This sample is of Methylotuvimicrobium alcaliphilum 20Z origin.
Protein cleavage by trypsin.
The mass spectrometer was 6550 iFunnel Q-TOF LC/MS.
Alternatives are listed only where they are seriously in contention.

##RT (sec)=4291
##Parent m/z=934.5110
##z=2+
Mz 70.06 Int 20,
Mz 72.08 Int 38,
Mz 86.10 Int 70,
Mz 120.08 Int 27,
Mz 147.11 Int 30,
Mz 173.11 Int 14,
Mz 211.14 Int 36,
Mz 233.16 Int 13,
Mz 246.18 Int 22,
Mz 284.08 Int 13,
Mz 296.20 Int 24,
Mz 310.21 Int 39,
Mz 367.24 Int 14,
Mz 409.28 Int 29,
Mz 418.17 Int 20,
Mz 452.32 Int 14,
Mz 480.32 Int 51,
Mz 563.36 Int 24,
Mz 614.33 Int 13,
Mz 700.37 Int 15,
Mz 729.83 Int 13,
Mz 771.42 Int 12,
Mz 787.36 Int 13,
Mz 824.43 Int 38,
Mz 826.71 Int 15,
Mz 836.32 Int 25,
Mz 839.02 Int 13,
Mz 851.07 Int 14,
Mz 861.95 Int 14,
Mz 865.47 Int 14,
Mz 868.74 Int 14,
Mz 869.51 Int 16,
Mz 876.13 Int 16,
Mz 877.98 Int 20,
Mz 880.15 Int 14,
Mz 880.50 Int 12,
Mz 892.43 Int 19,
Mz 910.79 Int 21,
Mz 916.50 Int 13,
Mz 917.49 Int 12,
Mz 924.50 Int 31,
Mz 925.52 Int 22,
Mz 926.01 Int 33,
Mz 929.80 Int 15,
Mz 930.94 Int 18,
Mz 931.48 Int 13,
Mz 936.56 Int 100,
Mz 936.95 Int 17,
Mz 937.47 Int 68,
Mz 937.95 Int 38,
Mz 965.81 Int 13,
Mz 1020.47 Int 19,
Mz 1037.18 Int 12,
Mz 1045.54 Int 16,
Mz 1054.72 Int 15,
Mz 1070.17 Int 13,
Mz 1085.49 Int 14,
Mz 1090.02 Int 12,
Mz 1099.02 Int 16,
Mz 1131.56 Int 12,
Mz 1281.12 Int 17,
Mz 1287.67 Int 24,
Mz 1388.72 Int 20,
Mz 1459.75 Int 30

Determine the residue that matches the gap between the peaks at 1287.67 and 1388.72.
Here the gap is 101.05, a match for threonine (T) with its residue mass of 101.05.

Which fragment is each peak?
y1 147.11
y2 246.18
y8 916.50
y9 1045.54
y11 1287.67
y12 1388.72
y13 1459.75
y16++ 877.98
b2 211.14
b3 310.21
b4 409.28
b5 480.32
b6-H2O 563.36
a5 452.32
precursor-H2O++ 925.52
precursor-NH3++ 926.01
int. PVV 296.20
int. PVVA 367.24
imm(P) 70.06
imm(V) 72.08
imm(L/I) 86.10

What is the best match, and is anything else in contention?
LPVVATLEELDEEALVK, firm, 99%

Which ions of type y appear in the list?
y1, y2, y8, y9, y11, y12, y13 and y16.